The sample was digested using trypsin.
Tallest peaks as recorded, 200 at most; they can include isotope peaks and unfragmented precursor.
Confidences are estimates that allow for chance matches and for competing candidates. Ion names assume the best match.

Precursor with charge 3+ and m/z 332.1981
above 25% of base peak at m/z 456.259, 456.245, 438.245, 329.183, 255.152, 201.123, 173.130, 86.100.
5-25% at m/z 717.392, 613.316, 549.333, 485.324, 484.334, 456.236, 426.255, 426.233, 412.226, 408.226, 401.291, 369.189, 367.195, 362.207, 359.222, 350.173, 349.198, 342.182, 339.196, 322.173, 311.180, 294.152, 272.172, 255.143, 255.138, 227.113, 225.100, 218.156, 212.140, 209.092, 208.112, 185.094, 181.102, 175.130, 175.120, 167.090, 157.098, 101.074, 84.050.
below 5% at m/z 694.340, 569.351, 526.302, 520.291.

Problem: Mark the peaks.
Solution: 175.120: y1 +R; 272.172: y2 +P; 456.259: y4 +PS; 569.351: y5 +L; 201.123: b2 +SI; 329.183: b3 +Q; 426.233: b4 +P; 255.143: y2-NH3; 342.182: y3-NH3; 438.245: y4-H2O; 408.226: b4-H2O; 173.130: a2; 157.098: PS-CO internal; 185.094: PS internal

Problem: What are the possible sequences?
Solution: SIQPLPSPR
Est. probability: 99%

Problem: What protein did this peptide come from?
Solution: Lipoprotein (DD776_04525, A0A2A6Z654, Helicobacter pylori), residues 58 to 66 (other genes whose proteins hold it: 18).

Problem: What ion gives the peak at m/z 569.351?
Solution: m/z 569.351 corresponds to y5, i.e. the last 5 residues (LPSPR), charge 1+.

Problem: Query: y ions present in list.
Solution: y1, y2, y4 and y5.

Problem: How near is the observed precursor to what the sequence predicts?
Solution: Calculated m/z 332.1942 implies an error of +11.8 ppm.